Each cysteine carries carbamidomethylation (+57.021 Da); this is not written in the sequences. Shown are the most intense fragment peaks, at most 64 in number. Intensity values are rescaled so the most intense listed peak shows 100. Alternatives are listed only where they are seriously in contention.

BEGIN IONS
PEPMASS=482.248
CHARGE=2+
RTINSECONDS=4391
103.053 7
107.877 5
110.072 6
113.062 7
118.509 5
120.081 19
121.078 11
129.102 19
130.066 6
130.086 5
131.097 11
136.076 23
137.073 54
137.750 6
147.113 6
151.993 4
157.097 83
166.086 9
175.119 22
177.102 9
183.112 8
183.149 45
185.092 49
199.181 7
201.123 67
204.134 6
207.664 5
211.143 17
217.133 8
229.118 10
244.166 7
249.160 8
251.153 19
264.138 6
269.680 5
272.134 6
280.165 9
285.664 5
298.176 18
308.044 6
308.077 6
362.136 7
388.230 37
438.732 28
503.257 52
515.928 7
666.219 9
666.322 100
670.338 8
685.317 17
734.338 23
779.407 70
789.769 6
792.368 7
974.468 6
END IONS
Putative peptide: SPLYDVNR [99%]
Modifications: none
Bonds covered: 6 of 7
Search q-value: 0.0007
From protein: Tyrosinase copper-binding domain-containing protein (LOC112286873, A0A2K1K1L4)
Residues: 202-209
Taxon: Physcomitrium patens
Order taken from the database: V6-N7
Fragment ions: 136.076 Y immonium, 157.097 a2, 175.119 y1, 183.149 PL-CO internal, 185.092 b2, 211.143 PL internal, 272.134 y2-NH3, 280.165 b3-H2O, 298.176 b3, 388.230 y3, 438.732 y7(2+), 503.257 y4, 666.322 y5, 779.407 y6

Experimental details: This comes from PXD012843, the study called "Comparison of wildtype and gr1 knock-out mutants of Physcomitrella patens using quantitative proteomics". The biological material was derived from Physcomitrium patens. Recorded for this sample: material: protonema; treatment: low light; mixed genotypes: wild type background (plastid roGFP2 sensor line) and gr1 knockout. Protein cleavage by trypsin. Instrument: Q Exactive; fragmentation: HCD.